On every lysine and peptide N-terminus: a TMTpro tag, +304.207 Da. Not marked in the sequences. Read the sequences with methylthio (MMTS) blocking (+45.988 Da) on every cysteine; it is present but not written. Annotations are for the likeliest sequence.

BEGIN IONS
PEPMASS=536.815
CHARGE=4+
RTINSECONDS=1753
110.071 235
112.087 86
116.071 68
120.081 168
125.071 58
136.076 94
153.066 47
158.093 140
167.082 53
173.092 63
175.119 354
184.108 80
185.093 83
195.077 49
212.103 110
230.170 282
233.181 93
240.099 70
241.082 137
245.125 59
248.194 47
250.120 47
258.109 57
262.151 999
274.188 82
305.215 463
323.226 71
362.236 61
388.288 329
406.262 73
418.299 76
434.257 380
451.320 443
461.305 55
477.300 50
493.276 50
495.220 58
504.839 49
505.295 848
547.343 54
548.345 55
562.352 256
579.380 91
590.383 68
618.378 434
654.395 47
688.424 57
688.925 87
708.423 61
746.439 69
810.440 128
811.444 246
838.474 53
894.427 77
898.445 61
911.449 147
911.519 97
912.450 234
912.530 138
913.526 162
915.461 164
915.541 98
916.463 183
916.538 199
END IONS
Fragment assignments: 305.215: cleaved tag | 406.262: a1+ | 434.257: b1+ | 451.320: y1+ | 477.300: a2+ | 505.295: b2+ | 562.352: y2-NH3+ | 579.380: y2+ | 590.383: a3+ | 618.378: b3+ | 654.395: b6++ | 708.423: y3+ | 746.439: b4+
Possible sequences:
1. EALQEKEEQK | 0.99
Modified residues: only the fixed ones; Formula: C75[13C]21H161N17[15N]6O30; Matched intensity: 33%; Observed mass: 2143.231 Da; Order not fixed by the main ion series: E5-K6

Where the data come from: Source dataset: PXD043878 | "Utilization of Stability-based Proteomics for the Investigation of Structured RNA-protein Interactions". The analysed material came from Homo sapiens. Experimental condition: strain: LNCaP; material: nuclear lysate. Proteolysis was carried out with trypsin. Precursors were fragmented using HCD; instrument: Orbitrap Exploris 480.